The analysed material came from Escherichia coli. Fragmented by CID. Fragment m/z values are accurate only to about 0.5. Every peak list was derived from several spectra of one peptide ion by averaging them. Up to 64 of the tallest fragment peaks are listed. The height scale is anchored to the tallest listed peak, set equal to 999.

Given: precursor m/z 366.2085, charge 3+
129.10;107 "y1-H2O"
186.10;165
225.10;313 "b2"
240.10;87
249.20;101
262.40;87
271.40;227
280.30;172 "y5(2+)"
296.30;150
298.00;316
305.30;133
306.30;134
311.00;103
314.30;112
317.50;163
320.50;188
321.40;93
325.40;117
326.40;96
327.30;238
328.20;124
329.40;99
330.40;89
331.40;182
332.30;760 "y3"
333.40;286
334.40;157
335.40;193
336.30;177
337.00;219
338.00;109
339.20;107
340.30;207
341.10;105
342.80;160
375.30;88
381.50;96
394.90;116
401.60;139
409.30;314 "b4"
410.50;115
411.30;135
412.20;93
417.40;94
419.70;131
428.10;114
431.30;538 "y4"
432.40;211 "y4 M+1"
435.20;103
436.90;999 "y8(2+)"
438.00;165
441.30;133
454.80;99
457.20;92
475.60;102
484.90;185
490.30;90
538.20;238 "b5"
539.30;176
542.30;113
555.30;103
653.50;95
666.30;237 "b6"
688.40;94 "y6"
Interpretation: SHAIEQVGKK, probability 0.99
Formula: C47H81N15O15; Bonds covered: 5 of 9; Source protein: Ketol-acid reductoisomerase (NADP(+)) (ilvC, P05793)